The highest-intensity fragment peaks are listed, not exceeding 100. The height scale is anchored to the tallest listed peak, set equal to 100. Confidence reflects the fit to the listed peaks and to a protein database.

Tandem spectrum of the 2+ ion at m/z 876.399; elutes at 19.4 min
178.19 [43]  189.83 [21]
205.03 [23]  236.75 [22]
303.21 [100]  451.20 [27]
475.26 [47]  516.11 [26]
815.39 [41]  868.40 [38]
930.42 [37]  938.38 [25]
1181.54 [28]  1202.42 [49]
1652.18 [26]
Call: PASVSENHDAGPDGDKR (90%)
Modifications: none
Elemental formula: C70H110N24O29
Explained intensity: 46%
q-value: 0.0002
Source protein: Band 4.1-like protein 1 (EPB41L1, Q9H4G0)
Protein's organism: Homo sapiens
Observed mass: 1750.783 Da
Assignments: y2+ = 303.21, y4+ = 475.26, y8+ = 815.39, y9+ = 930.42, y11+ = 1181.54

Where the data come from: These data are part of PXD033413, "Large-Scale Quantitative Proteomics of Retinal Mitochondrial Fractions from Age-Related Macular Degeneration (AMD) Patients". This sample is of Homo sapiens origin. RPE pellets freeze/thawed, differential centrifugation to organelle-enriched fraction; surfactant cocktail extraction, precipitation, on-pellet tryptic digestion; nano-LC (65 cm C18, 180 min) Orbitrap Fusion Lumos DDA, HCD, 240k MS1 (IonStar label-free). Protein cleavage by trypsin. The peptides were measured on Orbitrap Fusion Lumos.